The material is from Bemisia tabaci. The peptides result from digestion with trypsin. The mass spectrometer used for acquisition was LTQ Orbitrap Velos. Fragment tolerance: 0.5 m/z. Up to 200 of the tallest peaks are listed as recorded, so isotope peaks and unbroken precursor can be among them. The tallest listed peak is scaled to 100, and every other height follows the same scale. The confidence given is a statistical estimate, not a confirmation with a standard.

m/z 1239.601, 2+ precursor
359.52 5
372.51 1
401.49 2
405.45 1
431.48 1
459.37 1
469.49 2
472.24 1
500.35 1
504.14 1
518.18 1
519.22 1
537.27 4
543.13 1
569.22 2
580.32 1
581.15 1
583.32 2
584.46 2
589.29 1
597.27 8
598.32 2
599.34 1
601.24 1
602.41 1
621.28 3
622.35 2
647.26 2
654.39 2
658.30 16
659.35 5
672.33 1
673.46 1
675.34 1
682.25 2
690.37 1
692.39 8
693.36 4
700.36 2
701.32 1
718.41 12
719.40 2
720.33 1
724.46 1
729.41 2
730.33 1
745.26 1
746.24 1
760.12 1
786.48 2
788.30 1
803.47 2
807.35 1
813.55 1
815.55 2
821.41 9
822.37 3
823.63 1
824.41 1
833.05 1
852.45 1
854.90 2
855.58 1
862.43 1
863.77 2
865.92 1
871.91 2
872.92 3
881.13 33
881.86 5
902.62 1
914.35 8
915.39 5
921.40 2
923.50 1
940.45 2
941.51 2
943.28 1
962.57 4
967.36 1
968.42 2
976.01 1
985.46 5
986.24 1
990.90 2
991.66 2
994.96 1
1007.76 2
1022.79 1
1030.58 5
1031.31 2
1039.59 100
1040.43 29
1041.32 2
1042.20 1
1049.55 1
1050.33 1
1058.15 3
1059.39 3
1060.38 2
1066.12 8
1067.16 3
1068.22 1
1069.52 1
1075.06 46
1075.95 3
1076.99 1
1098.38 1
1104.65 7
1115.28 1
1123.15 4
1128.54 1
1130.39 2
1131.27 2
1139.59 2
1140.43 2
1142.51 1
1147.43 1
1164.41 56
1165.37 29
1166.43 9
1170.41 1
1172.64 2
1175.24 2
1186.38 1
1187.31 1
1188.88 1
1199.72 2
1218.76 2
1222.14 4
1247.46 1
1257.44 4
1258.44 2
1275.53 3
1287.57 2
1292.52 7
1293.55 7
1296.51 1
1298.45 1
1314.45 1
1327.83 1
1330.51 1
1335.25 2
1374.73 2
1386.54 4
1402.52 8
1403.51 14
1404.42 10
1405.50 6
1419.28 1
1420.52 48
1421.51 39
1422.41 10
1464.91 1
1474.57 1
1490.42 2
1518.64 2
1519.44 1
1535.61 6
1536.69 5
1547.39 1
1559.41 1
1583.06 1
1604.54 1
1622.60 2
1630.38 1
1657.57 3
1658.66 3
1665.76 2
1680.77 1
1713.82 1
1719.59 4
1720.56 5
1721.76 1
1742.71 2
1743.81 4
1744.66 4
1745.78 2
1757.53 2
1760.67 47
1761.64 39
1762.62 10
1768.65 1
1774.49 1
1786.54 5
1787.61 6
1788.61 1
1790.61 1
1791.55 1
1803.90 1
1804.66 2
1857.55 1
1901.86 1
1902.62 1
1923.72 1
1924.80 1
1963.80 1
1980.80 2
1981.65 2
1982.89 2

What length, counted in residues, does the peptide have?
22 residues.

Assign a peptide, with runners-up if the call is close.
1. SLEAPGYPQDQKPFVEAFDSPR | near certain

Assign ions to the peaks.
y5 = 621.28 | y6 = 692.39 | y7 = 821.41 | y10 = 1164.41 | y11 = 1292.52 | y12 = 1420.52 | y13 = 1535.61 | y15 = 1760.67 | y15(2+) = 881.13 | y16(2+) = 962.57 | y18(2+) = 1039.59 | y19(2+) = 1075.06 | y20(2+) = 1139.59 | b7 = 718.41 | b10 = 1058.15 | b12(2+) = 658.30 | b15 = 1657.57 | y11-NH3 = 1275.53 | y12-H2O = 1402.52 | y12-NH3 = 1403.51 | y15-H2O = 1742.71 | y15-NH3 = 1743.81 | b6-H2O = 537.27 | b7-H2O = 700.36 | y6+i = 693.36 | b7-H2O+i = 701.32 | b7+i = 719.40 | y7+i = 822.37 | y10+i = 1165.37 | y11+i = 1293.55 | y12-NH3+i = 1404.42 | y12+i = 1421.51 | y13+i = 1536.69 | b15+i = 1658.66 | y15-NH3+i = 1744.66 | y15+i = 1761.64

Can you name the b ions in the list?
b7, b10, b12 and b15.

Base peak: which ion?
m/z 1039.59 is y18(2+): the last 18 residues (PGYPQDQKPFVEAFDSPR), charge 2+.

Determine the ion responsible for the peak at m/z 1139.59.
At m/z 1139.59: y20(2+), corresponding to the last 20 residues (EAPGYPQDQKPFVEAFDSPR), charge 2+.

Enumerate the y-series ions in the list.
y5, y6, y7, y10, y11, y12, y13, y15, y16, y18, y19 and y20.